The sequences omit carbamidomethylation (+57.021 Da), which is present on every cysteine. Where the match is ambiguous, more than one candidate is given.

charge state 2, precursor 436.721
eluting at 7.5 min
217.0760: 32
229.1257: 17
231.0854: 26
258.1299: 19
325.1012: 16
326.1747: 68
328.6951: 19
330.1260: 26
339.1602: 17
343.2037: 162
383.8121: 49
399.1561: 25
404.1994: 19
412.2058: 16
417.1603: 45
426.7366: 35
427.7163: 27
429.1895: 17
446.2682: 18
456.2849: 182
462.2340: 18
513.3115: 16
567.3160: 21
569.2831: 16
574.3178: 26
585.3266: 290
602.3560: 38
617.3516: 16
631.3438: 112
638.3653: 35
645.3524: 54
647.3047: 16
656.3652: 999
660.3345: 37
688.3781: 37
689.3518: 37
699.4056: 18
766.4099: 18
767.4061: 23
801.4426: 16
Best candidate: SEAELPAR [98%]
PTMs: none
Molecular formula: C36H61N11O14
Bonds covered: 4 of 7
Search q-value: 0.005
Neutral mass: 871.427 Da
Order not shown by the fragments: S1-E2, P6-R8
Explained peaks:
217.0760: b2
229.1257: y2-NH3
326.1747: y3-NH3
330.1260: EAE internal
343.2037: y3
417.1603: b4
427.7163: precursor-H2O++
456.2849: y4
567.3160: y5-H2O
585.3266: y5
638.3653: y6-H2O
656.3652: y6
767.4061: y7-H2O

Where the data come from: Proteolytic enzyme: trypsin.